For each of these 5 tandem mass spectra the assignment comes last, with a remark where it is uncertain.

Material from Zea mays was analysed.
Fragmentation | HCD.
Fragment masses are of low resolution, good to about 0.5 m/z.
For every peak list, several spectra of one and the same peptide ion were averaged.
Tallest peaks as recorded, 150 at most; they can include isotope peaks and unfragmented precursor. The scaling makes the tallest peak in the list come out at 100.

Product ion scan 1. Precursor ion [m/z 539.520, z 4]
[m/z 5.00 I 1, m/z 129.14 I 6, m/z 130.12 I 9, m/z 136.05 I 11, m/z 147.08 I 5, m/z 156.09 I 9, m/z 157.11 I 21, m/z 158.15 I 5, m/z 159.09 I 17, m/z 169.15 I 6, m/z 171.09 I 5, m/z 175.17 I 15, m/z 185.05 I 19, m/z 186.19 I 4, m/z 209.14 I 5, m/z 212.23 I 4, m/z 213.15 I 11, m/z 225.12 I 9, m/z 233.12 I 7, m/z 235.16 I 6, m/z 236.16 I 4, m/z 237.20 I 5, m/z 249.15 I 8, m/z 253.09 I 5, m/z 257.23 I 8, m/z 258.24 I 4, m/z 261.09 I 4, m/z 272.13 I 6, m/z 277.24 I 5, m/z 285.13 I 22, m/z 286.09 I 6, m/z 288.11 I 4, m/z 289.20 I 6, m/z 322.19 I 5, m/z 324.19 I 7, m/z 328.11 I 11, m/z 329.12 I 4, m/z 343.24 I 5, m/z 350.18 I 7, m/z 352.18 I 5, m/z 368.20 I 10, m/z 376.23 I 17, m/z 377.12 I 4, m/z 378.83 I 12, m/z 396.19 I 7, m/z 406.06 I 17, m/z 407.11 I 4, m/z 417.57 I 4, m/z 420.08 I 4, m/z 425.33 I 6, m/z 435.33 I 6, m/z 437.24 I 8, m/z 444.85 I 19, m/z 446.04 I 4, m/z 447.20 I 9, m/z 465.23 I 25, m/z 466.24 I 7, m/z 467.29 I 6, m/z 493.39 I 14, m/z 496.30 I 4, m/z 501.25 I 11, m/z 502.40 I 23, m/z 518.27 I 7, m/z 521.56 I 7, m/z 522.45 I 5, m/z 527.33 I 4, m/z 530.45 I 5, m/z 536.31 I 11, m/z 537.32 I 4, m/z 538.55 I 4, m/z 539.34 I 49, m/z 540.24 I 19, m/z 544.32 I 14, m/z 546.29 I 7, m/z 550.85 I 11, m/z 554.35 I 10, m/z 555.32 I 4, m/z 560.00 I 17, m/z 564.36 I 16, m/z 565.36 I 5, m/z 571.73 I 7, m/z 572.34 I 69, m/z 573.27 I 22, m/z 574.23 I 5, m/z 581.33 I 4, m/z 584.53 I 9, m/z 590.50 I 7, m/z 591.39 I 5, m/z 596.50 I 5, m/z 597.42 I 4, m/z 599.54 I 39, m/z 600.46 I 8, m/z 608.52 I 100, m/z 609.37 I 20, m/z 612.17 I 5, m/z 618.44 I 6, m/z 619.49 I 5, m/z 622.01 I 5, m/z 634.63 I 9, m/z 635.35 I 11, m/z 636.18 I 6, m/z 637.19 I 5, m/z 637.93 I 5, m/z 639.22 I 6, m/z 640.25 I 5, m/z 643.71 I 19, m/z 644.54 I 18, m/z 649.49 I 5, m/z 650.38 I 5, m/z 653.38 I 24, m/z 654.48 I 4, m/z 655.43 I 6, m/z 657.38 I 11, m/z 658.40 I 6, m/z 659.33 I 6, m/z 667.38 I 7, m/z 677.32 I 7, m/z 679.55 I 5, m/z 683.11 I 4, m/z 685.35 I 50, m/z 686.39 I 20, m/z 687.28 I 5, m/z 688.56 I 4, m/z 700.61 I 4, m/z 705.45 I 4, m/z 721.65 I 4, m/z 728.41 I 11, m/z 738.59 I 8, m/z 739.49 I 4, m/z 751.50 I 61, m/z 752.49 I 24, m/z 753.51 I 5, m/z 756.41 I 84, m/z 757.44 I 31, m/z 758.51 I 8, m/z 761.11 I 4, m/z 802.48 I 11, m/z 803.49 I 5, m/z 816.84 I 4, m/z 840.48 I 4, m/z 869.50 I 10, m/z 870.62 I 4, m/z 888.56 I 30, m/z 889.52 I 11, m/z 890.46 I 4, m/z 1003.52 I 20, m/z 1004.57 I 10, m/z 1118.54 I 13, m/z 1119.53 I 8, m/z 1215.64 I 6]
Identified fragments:
175.17,y1 +R
289.20,y2 +N
376.23,y3 +S
751.50,y6 +VLY
888.56,y7 +H
444.85,y7(2+)
1003.52,y8 +N(+0.98)
1118.54,y9 +D
560.00,y9(2+)
1215.64,y10 +P
608.52,y10(2+)
406.06,y10(3+)
285.13,b2 +HF
501.25,b4 +TD
572.34,b5 +A
685.35,b6 +I
756.41,b7 +A
378.83,b7(2+)
869.50,b8 +L
634.63,b12(2+)
550.85,y9-18(2+)
599.54,y10-18(2+)
368.20,b3-18
554.35,b5-18
257.23,a2
544.32,a5
657.38,a6
728.41,a7
502.40,y8(2+) or b14(3+)
136.05,Y immonium
377.12,y3 iso1
555.32,b5-18 iso1
573.27,b5 iso1
686.39,b6 iso1
757.44,b7 iso1
870.62,b8 iso1
889.52,y7 iso1
1004.57,y8 iso1
1119.53,y9 iso1
Proposed peptide: HFTDAIALAPDN(+0.98)HVLYSNR
Conf.: 98%
Bond coverage: 14 of 18

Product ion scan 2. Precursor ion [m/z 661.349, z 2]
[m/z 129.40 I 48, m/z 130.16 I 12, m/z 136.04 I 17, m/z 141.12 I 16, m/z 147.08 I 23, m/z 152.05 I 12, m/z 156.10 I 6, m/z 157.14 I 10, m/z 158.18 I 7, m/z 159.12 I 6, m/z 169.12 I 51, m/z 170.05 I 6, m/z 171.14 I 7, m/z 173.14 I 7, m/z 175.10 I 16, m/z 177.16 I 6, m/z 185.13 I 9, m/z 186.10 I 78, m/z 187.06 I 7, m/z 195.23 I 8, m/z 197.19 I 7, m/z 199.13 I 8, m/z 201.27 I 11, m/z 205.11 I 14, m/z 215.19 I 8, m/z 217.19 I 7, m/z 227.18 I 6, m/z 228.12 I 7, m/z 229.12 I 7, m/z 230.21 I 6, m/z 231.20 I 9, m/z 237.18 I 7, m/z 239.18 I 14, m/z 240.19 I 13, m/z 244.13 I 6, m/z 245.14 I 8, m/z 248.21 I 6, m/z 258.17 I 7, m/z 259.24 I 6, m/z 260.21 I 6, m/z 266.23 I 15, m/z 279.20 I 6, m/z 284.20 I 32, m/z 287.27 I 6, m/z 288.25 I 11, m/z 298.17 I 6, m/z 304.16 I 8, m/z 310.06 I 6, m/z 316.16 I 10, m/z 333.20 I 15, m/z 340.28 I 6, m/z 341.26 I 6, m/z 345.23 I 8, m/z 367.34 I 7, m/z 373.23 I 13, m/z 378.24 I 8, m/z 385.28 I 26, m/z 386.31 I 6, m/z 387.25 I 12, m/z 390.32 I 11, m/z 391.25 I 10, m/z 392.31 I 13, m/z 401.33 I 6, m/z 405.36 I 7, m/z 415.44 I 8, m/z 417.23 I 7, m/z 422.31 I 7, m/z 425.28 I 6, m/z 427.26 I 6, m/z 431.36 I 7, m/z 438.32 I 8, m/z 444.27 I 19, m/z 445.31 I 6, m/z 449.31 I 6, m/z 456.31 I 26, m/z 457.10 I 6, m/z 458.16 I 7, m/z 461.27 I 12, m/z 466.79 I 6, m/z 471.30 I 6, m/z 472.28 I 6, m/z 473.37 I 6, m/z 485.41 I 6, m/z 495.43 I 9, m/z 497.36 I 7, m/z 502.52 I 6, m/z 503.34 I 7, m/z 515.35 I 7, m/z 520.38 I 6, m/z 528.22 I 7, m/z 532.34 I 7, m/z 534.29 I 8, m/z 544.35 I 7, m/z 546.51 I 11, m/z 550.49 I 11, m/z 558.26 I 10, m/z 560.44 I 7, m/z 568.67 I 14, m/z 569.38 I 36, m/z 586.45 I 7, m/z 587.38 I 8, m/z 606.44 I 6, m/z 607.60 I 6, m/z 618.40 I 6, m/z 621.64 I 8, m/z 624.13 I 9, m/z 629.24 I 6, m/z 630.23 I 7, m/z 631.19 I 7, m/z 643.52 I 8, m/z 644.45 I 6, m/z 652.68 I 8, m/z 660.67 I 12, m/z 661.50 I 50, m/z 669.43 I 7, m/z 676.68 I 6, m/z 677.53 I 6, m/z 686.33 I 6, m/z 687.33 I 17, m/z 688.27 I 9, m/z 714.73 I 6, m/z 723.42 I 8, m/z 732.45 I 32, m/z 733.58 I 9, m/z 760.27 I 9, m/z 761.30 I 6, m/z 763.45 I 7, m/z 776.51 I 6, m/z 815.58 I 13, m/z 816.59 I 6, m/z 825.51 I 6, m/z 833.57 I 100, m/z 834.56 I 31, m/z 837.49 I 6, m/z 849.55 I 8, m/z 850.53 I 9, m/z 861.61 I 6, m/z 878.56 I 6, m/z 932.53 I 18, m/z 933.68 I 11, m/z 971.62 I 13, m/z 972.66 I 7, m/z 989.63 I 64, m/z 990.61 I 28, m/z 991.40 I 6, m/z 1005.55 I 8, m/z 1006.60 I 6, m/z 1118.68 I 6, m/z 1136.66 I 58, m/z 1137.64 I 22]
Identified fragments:
147.08,y1 +K
284.20,y2 +H
385.28,y3 +T
456.31,y4 +A
569.38,y5 +L
732.45,y6 +Y
833.57,y7 +T
932.53,y8 +V
989.63,y9 +G
495.43,y9(2+)
1136.66,y10 +F
186.10,b2 +GQ
333.20,b3 +F
390.32,b4 +G
266.23,y2-18
438.32,y4-18
971.62,y9-18
1118.68,y10-18
169.12,b2-17
316.16,b3-17
373.23,b4-17
471.30,b5-18
849.55,b8-17
461.27,a5
652.68,parent-18(2+)
136.04,Y immonium
386.31,y3 iso1
733.58,y6 iso1
834.56,y7 iso1
933.68,y8 iso1
972.66,y9-18 iso1
990.61,y9 iso1
1137.64,y10 iso1
Proposed peptide: GQFGVTYLATHK
Conf.: 99%
Bond coverage: 10 of 11

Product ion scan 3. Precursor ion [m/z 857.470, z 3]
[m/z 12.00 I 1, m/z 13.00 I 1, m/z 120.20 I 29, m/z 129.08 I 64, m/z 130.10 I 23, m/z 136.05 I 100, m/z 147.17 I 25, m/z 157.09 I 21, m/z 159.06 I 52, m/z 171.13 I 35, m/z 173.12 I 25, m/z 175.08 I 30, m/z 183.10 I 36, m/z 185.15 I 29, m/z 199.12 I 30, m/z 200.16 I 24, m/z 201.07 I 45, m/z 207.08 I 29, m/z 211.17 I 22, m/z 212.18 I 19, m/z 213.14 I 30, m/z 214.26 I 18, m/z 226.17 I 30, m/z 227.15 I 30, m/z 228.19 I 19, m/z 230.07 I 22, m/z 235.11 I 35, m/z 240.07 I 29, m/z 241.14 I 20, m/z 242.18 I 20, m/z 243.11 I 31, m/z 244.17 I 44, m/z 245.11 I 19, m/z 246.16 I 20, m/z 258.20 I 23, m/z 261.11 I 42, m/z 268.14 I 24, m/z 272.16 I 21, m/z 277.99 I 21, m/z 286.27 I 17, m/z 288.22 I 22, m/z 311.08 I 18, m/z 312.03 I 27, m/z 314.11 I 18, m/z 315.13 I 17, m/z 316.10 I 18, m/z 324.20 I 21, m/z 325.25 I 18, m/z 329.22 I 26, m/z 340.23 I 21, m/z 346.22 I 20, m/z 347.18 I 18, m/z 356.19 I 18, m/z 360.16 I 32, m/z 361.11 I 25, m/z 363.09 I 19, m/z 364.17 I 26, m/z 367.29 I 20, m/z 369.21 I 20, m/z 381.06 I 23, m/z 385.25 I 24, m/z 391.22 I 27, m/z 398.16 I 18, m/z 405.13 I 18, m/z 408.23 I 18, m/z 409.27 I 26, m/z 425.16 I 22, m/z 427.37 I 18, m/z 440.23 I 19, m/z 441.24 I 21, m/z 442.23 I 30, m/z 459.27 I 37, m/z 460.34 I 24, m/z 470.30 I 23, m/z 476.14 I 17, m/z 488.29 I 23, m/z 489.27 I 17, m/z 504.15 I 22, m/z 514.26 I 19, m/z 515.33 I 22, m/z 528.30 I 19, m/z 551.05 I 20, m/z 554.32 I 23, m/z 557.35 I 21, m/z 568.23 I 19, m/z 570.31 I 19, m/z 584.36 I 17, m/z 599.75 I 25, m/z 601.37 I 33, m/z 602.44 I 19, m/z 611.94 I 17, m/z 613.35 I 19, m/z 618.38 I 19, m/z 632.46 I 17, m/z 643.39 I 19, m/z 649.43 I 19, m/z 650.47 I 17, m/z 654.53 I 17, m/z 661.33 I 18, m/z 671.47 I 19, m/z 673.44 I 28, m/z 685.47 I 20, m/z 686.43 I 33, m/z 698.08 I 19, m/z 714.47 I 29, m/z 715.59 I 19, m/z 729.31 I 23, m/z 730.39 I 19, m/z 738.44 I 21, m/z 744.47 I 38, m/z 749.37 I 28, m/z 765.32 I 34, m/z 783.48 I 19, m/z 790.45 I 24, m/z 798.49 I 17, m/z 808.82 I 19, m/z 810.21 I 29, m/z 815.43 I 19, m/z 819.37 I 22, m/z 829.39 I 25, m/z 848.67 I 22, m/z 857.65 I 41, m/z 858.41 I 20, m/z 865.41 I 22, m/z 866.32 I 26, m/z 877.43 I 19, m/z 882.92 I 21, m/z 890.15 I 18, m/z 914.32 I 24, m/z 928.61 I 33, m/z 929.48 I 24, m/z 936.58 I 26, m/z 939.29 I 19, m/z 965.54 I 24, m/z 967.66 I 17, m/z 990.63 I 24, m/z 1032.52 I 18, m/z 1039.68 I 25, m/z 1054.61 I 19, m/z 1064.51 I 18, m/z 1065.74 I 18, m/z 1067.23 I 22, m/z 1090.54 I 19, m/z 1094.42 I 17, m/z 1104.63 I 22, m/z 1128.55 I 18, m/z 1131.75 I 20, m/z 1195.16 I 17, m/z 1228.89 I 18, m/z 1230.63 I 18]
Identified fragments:
147.17,y1 +K
261.11,y2 +N
360.16,y3 +V
459.27,y4 +V
673.44,y6 +TL
744.47,y7 +A
928.61,y9 +AL
1228.89,y22(2+)
488.29,b5
601.37,b6 +L
714.47,b7 +I
129.08,y1-18
243.11,y2-18
244.17,y2-17
441.24,y4-18
442.23,y4-17
554.32,y5-18
686.43,a7
136.05,Y immonium
929.48,y9 iso1
Proposed peptide: GGYPILIIAEDIEQ(+0.98)EALATLVVNK
Conf.: 90%
Bond coverage: 11 of 23

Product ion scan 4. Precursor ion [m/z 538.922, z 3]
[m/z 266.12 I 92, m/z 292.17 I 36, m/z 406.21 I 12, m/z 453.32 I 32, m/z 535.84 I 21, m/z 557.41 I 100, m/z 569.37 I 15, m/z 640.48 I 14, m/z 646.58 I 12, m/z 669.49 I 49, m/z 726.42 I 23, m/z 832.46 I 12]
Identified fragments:
266.12,b2 +HQ
669.49,b11(2+)
Proposed peptide: HQADIC(+57.02)HAYQIMK
Conf.: 60%
Other candidates: something else [40%]

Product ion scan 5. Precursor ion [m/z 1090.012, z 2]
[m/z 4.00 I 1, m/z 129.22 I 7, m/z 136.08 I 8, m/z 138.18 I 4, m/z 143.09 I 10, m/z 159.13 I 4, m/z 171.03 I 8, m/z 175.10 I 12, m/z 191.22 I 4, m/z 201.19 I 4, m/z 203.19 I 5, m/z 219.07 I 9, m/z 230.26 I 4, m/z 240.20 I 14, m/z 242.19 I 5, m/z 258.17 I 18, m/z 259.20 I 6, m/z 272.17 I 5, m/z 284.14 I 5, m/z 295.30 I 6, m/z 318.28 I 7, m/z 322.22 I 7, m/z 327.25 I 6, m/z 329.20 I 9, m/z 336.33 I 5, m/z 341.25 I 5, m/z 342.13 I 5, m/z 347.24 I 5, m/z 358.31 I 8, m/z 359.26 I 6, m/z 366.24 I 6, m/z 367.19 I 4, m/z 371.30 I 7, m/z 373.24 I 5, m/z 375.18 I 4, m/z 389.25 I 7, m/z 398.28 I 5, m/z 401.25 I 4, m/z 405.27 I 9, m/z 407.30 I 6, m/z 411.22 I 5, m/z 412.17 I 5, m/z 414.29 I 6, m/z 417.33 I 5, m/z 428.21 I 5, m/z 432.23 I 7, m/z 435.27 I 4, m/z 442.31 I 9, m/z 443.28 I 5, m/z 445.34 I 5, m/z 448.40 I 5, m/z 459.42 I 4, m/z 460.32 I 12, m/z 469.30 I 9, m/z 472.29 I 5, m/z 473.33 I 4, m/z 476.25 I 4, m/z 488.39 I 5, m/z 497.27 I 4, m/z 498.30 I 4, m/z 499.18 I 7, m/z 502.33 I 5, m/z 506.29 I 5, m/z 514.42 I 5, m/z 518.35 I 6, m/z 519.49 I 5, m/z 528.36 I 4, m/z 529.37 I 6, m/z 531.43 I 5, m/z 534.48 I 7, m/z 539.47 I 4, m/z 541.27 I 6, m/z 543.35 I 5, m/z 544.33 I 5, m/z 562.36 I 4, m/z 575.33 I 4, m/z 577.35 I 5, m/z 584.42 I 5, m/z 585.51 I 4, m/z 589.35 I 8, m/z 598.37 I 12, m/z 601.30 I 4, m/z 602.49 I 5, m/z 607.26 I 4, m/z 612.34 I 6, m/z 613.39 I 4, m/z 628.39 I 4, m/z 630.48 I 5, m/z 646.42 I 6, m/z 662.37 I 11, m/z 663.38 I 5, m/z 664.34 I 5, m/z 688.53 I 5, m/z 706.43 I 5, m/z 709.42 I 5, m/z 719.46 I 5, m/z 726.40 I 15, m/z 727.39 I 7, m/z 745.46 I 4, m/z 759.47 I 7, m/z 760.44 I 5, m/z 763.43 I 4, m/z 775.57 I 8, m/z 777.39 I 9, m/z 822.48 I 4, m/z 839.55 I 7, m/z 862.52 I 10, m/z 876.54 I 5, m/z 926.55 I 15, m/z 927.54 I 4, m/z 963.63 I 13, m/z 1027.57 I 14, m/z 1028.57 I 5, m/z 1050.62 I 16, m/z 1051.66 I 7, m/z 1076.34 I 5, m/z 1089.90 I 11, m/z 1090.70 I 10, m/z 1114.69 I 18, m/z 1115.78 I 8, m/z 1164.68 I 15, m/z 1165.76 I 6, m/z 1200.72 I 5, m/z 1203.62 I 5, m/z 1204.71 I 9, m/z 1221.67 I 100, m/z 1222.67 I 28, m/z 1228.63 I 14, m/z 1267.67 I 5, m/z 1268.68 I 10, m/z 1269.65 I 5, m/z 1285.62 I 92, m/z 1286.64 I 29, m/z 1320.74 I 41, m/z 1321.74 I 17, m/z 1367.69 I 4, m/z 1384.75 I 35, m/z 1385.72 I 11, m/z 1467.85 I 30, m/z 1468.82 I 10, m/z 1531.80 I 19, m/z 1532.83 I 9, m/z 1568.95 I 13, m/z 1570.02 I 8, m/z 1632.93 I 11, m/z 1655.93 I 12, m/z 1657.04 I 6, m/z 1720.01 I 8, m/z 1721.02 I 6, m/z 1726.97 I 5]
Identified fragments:
175.10,y1 +R
322.22,y2 +F
469.30,y3 +M(+15.99)
598.37,y4 +E
726.40,y5 +Q
839.55,y6 +I
926.55,y7 +S
1027.57,y8 +T
1114.69,y9 +S
1228.63,y10 +N
1285.62,y11 +G
1384.75,y12 +V
1531.80,y13 +F
1632.93,y14 +T
258.17,b3 +GLS
389.25,b4 +M
460.32,b5 +A
709.42,y5-17
822.48,y6-17
1267.67,y11-18
1268.68,y11-17
1367.69,y12-17
240.20,b3-18
371.30,b4-18
442.31,b5-18
529.37,b6-18
777.39,b8-18
876.54,b9-18
143.09,a2
230.26,a3
432.23,a5
727.39,y5 iso1
927.54,y7 iso1
1028.57,y8 iso1
1115.78,y9 iso1
1269.65,y11-17 iso1
1286.64,y11 iso1
1385.72,y12 iso1
1532.83,y13 iso1
Proposed peptide: GLSMASTFVGNSTSIQEM(+15.99)FR
Conf.: 99%
Bond coverage: 17 of 19